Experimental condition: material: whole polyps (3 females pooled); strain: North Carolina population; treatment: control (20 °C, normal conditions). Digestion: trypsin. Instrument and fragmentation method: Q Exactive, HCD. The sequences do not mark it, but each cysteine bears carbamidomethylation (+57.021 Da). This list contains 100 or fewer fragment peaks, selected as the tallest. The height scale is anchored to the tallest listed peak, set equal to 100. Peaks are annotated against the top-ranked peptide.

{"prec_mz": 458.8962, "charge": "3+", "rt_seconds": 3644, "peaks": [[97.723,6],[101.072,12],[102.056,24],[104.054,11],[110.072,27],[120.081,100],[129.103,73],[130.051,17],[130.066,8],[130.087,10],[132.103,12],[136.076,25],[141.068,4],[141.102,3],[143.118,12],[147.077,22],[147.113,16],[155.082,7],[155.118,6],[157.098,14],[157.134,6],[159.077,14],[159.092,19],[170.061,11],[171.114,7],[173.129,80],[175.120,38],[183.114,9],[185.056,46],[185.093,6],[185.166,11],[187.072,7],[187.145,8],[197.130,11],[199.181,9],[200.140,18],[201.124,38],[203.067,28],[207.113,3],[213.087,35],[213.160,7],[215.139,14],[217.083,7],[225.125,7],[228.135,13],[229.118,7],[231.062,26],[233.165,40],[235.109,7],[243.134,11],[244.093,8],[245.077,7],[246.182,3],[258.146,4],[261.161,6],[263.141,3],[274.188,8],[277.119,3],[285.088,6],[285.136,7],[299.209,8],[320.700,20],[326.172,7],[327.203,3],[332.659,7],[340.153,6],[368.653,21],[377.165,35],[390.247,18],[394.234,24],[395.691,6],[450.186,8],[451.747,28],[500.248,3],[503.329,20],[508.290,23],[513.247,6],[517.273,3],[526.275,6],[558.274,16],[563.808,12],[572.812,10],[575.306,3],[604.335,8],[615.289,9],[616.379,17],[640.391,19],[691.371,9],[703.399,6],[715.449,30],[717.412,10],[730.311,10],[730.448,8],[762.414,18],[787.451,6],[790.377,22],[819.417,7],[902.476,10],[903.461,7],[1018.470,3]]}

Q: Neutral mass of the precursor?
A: 1373.667 Da; that is (m/z − 1.00728) times 3.

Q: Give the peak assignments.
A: y1 at 175.120; y3 at 390.247; y4 at 503.329; y5 at 640.391; y5(2+) at 320.700; y6(2+) at 394.234; y7(2+) at 451.747; y8(2+) at 508.290; y9(2+) at 572.812; b2 at 231.062; y9-18(2+) at 563.808; a2 at 203.067; internal LDFH at 513.247; E immonium at 102.056; H immonium at 110.072; F immonium at 120.081

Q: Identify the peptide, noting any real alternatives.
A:
  DDELDFHLSKR [99%]

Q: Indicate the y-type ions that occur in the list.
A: y1, y3, y4, y5, y6, y7, y8 and y9.